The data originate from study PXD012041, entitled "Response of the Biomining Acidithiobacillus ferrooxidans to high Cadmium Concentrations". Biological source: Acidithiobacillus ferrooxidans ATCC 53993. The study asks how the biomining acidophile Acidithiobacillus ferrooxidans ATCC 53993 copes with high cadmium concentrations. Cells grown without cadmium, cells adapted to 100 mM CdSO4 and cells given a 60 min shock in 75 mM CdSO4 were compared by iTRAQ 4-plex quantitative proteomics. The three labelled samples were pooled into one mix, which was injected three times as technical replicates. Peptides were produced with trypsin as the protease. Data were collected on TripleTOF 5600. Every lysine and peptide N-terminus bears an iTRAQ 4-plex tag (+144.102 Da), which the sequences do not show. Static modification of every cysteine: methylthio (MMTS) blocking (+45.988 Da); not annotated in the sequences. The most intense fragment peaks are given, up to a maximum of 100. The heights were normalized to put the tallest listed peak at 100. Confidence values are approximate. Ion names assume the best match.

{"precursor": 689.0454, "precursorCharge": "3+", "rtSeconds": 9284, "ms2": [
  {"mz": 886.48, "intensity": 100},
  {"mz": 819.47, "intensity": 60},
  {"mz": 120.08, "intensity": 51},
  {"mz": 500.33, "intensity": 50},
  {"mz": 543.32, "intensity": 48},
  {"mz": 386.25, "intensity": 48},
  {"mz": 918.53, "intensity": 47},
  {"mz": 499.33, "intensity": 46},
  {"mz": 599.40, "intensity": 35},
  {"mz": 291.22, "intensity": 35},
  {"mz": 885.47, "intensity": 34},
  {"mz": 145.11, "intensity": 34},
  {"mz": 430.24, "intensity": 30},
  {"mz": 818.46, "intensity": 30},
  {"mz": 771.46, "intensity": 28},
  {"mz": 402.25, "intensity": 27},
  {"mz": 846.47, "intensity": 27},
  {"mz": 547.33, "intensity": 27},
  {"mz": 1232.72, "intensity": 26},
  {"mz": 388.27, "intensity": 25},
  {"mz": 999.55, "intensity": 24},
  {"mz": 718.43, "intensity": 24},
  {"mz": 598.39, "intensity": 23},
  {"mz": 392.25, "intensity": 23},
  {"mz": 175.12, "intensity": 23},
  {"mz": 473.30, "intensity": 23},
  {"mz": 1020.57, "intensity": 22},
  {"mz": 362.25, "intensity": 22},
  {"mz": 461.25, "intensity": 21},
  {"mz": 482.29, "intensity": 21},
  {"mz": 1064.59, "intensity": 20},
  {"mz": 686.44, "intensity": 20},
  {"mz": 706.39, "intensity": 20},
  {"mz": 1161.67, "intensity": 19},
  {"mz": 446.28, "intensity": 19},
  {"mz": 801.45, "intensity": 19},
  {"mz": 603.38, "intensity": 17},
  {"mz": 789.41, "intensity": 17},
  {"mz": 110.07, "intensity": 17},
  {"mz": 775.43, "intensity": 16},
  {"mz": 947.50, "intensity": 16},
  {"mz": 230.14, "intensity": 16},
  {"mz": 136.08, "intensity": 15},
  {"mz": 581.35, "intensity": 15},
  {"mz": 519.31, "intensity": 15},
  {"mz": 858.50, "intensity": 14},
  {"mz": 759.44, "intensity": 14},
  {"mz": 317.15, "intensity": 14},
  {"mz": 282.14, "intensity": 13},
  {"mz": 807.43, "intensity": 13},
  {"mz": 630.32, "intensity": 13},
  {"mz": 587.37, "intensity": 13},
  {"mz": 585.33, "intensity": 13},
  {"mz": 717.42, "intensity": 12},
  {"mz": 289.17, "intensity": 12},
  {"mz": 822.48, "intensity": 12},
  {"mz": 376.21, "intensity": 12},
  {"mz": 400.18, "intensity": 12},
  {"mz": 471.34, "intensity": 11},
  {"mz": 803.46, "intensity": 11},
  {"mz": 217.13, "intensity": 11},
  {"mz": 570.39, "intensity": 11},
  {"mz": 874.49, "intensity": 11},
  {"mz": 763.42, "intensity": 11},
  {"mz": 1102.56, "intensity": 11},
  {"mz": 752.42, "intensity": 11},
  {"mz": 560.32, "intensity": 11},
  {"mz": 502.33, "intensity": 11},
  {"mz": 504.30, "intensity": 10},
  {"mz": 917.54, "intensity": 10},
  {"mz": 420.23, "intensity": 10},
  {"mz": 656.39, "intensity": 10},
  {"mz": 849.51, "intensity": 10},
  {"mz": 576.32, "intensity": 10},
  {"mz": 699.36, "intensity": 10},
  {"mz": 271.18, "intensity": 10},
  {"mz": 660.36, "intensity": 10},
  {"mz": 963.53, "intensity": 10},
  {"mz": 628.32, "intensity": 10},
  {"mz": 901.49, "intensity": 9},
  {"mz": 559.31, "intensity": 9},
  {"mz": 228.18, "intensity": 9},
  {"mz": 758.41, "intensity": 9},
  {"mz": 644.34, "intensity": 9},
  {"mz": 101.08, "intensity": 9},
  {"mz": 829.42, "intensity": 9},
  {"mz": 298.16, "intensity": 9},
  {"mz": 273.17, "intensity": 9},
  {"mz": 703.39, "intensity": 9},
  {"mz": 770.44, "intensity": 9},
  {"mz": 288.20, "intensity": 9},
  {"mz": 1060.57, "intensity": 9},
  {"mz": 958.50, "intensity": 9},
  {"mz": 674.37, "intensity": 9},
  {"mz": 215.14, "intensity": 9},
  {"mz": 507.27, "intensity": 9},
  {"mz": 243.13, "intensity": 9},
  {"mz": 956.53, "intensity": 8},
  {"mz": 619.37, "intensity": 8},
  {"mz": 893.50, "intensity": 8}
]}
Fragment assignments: 175.12 = y1, 446.28 = y4, 759.44 = y7, 846.47 = y8, 947.50 = y9, 818.46 = y15^2, 430.24 = b3, 543.32 = b4, 706.39 = b5, 807.43 = b6, 789.41 = b6-H2O, 886.48 = b7-H2O, 402.25 = a3, 136.08 = Y immonium, 145.11 = tag ion
Rank 1: DGILYTPTLTSALEGITR (confident)
Mods: only the fixed ones; Formula: C89[13C]3H153N22[15N]O30; Theoretical neutral mass: 2064.1225 Da; Error: -3.9 ppm; Matched intensity: 23%; Backbone bonds with an ion: 9 of 17; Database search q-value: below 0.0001; From protein: Branched-chain-amino-acid aminotransferase (ilvE, A0A179BFF6); Position in protein: 205-222; Protein's organism: Acidithiobacillus ferrooxidans; Neutral mass: 2064.114 Da